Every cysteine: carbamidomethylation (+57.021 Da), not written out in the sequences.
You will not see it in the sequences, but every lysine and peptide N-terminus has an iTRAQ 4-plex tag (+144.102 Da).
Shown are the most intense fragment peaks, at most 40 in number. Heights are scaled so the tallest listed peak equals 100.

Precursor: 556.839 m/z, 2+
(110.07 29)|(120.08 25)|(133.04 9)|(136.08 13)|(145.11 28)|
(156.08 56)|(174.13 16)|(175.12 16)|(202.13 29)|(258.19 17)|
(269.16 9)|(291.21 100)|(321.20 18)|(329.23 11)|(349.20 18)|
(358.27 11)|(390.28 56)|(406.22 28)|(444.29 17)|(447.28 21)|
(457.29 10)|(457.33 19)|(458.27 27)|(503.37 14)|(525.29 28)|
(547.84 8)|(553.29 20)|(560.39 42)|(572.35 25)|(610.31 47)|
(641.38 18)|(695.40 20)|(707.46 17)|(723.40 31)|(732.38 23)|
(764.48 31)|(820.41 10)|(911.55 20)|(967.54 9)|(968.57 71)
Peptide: GFGFGLVK
How sure: 99%
Modifications: only the fixed ones
Formula: C49[13C]6H85N11[15N]2O11
Monoisotopic mass: 1111.6634 Da
Intensity explained: 59%
Backbone bonds with an ion: 7 of 7
Protein match: Non-selective voltage-gated ion channel VDAC2 (Vdac2, Q60930)
Location: 33-40
Organism: Mus musculus
Peak labels:
mz,ion
120.08,Imm-F
145.11,whole tag
174.13,a1
202.13,b1
291.21,y1
321.20,a2
349.20,b2
390.28,y2
406.22,b3
503.37,y3
525.29,a4
547.84,p-H2O++
553.29,b4
560.39,y4
610.31,b5
695.40,a6
707.46,y5
723.40,b6
764.48,y6
911.55,y7

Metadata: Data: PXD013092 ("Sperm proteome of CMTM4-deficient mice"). Source species: Mus musculus. The sample: material: sperm; itraq mix: Cmtm4 knockout and wild type. The digest was prepared with trypsin. The experiment used Q Exactive as its mass spectrometer.